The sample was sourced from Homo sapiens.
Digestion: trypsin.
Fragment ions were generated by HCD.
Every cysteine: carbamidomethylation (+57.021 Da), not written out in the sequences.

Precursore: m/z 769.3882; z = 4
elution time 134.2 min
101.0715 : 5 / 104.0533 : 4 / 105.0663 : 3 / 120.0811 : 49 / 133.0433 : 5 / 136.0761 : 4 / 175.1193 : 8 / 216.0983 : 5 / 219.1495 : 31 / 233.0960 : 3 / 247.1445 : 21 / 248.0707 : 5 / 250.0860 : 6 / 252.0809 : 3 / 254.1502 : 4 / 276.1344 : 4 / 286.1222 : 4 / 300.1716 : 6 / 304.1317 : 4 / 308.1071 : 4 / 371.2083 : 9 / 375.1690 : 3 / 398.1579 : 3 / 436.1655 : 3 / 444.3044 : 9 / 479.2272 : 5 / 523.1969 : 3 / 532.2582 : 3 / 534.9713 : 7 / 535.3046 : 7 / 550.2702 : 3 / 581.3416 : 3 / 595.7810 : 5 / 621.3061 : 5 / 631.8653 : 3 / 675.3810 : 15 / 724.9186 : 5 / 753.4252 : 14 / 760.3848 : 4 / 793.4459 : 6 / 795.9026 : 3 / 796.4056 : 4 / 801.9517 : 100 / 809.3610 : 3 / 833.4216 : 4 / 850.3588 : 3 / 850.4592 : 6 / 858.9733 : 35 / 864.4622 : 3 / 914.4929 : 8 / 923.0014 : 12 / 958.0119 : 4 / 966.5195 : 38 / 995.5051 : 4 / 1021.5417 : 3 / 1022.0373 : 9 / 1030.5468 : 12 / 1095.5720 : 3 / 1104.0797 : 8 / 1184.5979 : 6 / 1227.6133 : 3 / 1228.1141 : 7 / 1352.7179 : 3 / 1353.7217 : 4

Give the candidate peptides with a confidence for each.
1. FVMTAASCFQSQNPGVSTVVLGAYDLRR | 99%

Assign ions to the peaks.
101.0715 imm Q, 104.0533 imm M, 120.0811 imm F, 133.0433 imm C(cam), 136.0761 imm Y, 175.1193 y1, 216.0983 internal-QS, 219.1495 a2, 233.0960 internal-MT, 247.1445 b2, 248.0707 internal-SC, 254.1502 internal-PGV, 276.1344 internal-FQ, 286.1222 internal-MTA-18, 304.1317 internal-MTA, 308.1071 internal-CF, 375.1690 internal-MTAA, 436.1655 internal-CFQ, 444.3044 y3, 523.1969 internal-SCFQ, 532.2582 b5-18, 534.9713 y15^3+, 535.3046 y15^3+ iso1, 550.2702 b5, 581.3416 y10^2+, 621.3061 b6, 631.8653 y11^2+, 675.3810 y12^2+, 724.9186 y13^2+, 753.4252 y14^2+, 801.9517 y15^2+, 833.4216 y7-17, 850.3588 b8-18, 850.4592 y7, 858.9733 y16^2+, 914.4929 y17-17^2+, 923.0014 y17^2+, 958.0119 y18-17^2+, 966.5195 y18^2+, 1021.5417 y19-18^2+, 1022.0373 y19-17^2+, 1030.5468 y19^2+, 1095.5720 y20-17^2+, 1104.0797 y20^2+, 1227.6133 y22^2+, 1228.1141 y22^2+ iso1

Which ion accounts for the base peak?
The ion at m/z 801.9517 is y15^2+, corresponding to the last 15 residues (PGVSTVVLGAYDLRR), charge 2+.